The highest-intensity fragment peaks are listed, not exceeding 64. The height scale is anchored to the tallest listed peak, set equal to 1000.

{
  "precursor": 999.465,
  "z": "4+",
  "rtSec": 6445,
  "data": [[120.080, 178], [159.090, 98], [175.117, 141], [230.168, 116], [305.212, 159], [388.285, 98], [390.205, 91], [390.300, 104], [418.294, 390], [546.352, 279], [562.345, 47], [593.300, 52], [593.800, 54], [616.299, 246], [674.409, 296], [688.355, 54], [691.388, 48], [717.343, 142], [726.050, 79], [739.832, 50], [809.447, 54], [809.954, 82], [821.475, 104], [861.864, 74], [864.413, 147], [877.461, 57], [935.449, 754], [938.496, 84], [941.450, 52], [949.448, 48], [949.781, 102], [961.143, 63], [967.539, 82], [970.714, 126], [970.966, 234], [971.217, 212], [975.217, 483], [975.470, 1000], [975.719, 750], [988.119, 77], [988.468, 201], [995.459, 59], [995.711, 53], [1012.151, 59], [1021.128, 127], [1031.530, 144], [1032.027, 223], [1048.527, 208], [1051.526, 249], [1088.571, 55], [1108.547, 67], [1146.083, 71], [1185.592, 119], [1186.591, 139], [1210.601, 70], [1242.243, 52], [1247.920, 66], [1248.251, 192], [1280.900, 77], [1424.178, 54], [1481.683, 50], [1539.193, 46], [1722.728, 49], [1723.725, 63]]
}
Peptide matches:
  [+304.2071]-IQQFDDGGS[+79.9663]DEEDIWEEK[+304.2071]HIAFTPESQR (confident, 99%)
Mods: a TMTpro tag on the N-terminus, phosphorylation on S9 and a TMTpro tag on K18 | Formula: C159[13C]14H259N40[15N]4O62P | Calculated mass: 3993.8555 Da | Backbone bonds with an ion: 17 of 27 | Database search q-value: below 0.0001 | Order taken from the database: G8-I14, P24-E25, S26-Q27
Marked peaks: y1 (175.117); y3 (390.205); y5 (616.299); y6 (717.343); y7 (864.413); y8 (935.449); y9 (1048.527); y10 (1185.592); y10(2+) (593.300); y11(2+) (809.447); y13(2+) (938.496); y14(2+) (1031.530); b1 (418.294); b2 (546.352); b3 (674.409); b4 (821.475); b6 (1051.526); b7 (1108.547); b13-H3PO4 (1722.728); a1 (390.300); EK[+304.2071] internal (562.345); EEK[+304.2071] internal (691.388); WEEK[+304.2071] internal (877.461); Imm-F (120.080); Imm-W (159.090); intact tag (305.212); y10(2+) iso1 (593.800); y11(2+) iso1 (809.954); y14(2+) iso1 (1032.027); y10 iso1 (1186.591); b13-H3PO4 iso1 (1723.725)

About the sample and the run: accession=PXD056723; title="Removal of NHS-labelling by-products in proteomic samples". The study covers Homo sapiens and Bos taurus. Digestion was done with trypsin. Fragmentation by HCD; spectra measured on Orbitrap Ascend.